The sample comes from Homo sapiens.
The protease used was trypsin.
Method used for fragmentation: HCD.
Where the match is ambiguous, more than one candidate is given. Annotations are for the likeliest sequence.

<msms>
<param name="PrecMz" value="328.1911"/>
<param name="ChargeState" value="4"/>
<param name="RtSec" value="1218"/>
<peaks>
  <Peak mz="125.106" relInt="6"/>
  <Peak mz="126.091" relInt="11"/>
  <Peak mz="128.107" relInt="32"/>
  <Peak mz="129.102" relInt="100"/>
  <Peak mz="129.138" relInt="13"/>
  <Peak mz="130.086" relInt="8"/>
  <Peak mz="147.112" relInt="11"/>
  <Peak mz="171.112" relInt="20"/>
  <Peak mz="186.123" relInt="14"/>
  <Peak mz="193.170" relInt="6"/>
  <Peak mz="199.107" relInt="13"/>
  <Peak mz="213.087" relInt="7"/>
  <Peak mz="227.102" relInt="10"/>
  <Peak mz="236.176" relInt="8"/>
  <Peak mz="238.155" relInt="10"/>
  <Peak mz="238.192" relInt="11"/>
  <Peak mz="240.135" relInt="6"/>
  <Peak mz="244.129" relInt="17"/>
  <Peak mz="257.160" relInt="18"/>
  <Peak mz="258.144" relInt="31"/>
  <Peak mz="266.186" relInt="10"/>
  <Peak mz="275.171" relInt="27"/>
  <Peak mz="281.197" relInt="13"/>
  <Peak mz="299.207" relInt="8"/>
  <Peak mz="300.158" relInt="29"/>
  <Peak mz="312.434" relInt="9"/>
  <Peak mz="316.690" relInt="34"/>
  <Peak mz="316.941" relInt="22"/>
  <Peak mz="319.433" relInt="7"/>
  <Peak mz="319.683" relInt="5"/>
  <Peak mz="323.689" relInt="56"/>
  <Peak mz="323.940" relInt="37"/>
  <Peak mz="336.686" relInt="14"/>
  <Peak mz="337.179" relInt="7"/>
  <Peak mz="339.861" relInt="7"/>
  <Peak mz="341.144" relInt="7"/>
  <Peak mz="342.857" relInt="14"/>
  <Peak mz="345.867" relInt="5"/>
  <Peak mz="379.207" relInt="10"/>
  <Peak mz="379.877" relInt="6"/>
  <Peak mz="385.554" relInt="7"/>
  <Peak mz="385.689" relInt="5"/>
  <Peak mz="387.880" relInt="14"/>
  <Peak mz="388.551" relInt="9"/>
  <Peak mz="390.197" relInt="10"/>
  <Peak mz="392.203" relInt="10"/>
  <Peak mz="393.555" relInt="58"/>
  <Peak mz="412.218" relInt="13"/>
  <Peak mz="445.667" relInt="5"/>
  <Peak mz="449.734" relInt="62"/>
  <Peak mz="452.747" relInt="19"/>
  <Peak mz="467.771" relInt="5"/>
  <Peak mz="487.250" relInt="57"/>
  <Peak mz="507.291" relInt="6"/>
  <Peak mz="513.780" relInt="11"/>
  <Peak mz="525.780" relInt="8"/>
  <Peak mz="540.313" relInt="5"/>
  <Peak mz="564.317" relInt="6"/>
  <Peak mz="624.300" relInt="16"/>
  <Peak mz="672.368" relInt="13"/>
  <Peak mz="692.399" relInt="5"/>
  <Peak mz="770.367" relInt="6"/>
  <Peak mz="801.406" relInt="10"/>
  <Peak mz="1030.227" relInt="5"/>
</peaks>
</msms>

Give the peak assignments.
147.112,y1 +K
275.171,y2 +Q
390.197,y3 +D
487.250,y4 +P
244.129,y4²⁺
672.368,y6 +GK
336.686,y6²⁺
801.406,y7 +E
449.734,y8²⁺ +P
300.158,y8³⁺
513.780,y9²⁺ +K
342.857,y9³⁺
385.554,y10³⁺ +K
345.867,b9³⁺
388.551,b10³⁺ +Q
129.102,y1-H2O
130.086,y1-NH3
257.160,y2-H2O
258.144,y2-NH3
392.203,y7-H2O²⁺
266.186,b2-H2O
128.107,a1
323.689,precursor-H2O⁴⁺
186.123,internal GK
199.107,internal PE-CO
213.087,internal PD
227.102,internal PE
341.144,internal PDQ
412.218,internal KPEG
624.300,internal PEGKPD
323.940,precursor-H2O⁴⁺ iso1

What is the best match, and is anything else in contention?
(ac)-IKKPEGKPDQK [secure]